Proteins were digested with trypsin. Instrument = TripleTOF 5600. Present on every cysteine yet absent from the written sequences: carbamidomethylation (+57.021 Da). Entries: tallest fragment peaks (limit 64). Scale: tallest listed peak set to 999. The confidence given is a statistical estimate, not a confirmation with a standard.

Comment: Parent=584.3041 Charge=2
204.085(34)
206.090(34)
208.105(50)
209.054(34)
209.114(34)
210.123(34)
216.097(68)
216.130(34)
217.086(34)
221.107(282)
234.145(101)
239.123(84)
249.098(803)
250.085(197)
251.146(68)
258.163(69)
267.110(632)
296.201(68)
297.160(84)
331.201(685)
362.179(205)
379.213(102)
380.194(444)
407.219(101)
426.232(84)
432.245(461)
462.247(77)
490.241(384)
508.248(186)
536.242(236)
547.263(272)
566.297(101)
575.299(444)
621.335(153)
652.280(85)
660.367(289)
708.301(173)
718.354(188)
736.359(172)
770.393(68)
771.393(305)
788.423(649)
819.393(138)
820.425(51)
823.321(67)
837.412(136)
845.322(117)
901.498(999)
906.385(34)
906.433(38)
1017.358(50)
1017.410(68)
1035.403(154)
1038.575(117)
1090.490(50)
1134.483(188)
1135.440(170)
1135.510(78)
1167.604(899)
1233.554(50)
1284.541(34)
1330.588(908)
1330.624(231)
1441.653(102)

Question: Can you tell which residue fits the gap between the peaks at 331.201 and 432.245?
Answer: A residue mass of 101.048, that of threonine (T), matches the observed gap of 101.044.

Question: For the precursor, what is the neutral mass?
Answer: 1166.594 Da, found by subtracting 1.00728 from the m/z and multiplying the difference by 2.

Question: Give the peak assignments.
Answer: 216.130: y2-H2O | 234.145: y2 | 249.098: b2-H2O | 267.110: b2 | 331.201: y3 | 362.179: b3-H2O | 380.194: b3 | 432.245: y4 | 490.241: b4-H2O | 508.248: b4 | 547.263: y5 | 575.299: precursor-H2O^2+ | 621.335: b5 | 660.367: y6 | 718.354: b6-H2O | 736.359: b6 | 770.393: y7-H2O | 771.393: y7-NH3 | 788.423: y7 | 819.393: b7-H2O | 837.412: b7 | 901.498: y8 | 1038.575: y9 | 1167.604: precursor

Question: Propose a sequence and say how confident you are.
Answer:
1. EHLQLDTPSK	0.99

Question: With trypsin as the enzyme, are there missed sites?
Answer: No site was missed.